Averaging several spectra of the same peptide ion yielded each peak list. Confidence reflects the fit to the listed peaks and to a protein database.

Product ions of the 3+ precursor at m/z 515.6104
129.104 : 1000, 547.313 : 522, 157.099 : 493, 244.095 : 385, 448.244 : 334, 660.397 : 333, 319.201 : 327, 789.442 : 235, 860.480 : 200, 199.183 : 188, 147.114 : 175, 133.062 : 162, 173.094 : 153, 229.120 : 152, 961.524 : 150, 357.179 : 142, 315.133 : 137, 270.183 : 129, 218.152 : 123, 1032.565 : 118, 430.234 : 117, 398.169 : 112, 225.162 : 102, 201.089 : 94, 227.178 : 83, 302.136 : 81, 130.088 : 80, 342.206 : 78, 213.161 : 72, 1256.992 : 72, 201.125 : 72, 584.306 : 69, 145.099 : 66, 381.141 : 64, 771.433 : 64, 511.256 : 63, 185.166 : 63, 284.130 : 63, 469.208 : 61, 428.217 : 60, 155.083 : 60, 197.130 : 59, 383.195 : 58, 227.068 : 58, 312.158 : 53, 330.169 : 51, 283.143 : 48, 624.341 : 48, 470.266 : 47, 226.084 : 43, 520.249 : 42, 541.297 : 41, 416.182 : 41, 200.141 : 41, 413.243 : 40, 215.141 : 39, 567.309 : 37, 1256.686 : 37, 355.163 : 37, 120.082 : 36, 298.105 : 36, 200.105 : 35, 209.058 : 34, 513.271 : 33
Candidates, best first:
1) [+43.0058]-LIDQATAEIVETAK | confident
Mods: carbamylation on the N-terminus
Theoretical neutral mass: 1543.8094 Da
Share of listed intensity explained: 80%
From protein: Small ribosomal subunit protein uS10 (rpsJ, P0A7R5)
Location: 17-30
Organism: Escherichia coli
Stretches of unproven order: D3-Q4
Ion assignments: {"a1": 129.104, "y5": 547.313, "b1": 157.099, "int(DQ)": 244.095, "y4": 448.244, "y6": 660.397, "y3": 319.201, "y7": 789.442, "y8": 860.480, "y1": 147.114, "int(AT)": 173.094, "int(ID)": 229.120, "y9": 961.524, "int(IDQ)": 357.179, "int(DQA)": 315.133, "b2": 270.183, "y2": 218.152, "y10": 1032.565, "y4-H2O": 430.234, "int(AE)": 201.089, "int(TAE)": 302.136, "y1-NH3": 130.088, "int(EIV)": 342.206, "int(IV)": 213.161, "y2-NH3": 201.125, "b5": 584.306, "int(AT-CO)": 145.099, "y7-H2O": 771.433, "int(IV-CO)": 185.166, "int(TAE-H2O)": 284.130, "int(IDQA)": 428.217, "int(AT-H2O)": 155.083, "int(VET-H2O)": 312.158, "int(VET)": 330.169, "int(DQAT)": 416.182, "y2-H2O": 200.141, "int(AEIV)": 413.243, "int(QA)": 200.105, "b4": 513.271}

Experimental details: Organism(s): Escherichia coli. Fragmentation used: HCD.